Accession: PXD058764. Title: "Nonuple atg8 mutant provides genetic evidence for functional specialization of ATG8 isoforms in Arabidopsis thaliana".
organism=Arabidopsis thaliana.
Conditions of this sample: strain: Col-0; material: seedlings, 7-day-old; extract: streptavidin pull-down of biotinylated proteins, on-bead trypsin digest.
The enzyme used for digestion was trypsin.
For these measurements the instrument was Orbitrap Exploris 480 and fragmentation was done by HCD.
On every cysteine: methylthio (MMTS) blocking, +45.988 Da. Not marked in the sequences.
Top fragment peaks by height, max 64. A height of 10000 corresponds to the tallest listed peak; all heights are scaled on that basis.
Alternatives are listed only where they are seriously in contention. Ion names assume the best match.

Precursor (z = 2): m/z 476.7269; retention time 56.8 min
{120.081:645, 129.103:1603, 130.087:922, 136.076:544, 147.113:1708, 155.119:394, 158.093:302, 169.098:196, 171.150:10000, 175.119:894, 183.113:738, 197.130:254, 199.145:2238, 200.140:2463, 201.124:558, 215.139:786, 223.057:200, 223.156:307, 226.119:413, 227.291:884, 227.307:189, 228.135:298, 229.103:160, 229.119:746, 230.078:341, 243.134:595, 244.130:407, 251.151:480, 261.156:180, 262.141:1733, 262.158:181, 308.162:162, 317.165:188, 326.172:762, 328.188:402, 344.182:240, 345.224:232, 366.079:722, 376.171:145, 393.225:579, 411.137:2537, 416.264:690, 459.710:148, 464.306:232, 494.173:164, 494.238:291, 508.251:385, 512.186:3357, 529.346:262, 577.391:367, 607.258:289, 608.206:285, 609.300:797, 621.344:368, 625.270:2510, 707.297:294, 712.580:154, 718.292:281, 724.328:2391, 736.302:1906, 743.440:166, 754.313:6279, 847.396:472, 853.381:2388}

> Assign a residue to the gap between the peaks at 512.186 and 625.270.
With a residue mass of 113.084, leucine or isoleucine (L/I) matches the gap of 113.084.

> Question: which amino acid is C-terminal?
Lysine (K).

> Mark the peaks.
171.150 -> a2+, 754.313 -> y6+, 512.186 -> y4+, 411.137 -> y3+, 625.270 -> y5+, 853.381 -> y7+, 199.145 -> b2+, 736.302 -> y6-H2O+, 262.141 -> y2+, 147.113 -> y1+, 129.103 -> y1-H2O+, 130.087 -> y1-NH3+, 215.139 -> internal LT, 326.172 -> internal ELT-H2O, 229.119 -> internal VE, 366.079 -> internal TCD, 243.134 -> internal EL, 201.124 -> internal VE-CO, 244.130 -> y2-H2O+, 328.188 -> b3+, 607.258 -> y5-H2O+, 197.130 -> internal LT-H2O, 344.182 -> internal ELT, 494.173 -> y4-H2O+

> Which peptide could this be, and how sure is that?
VVELTCDK, probability 99%

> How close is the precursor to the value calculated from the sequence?
Calculated m/z: 476.7275; error: -1.4 ppm.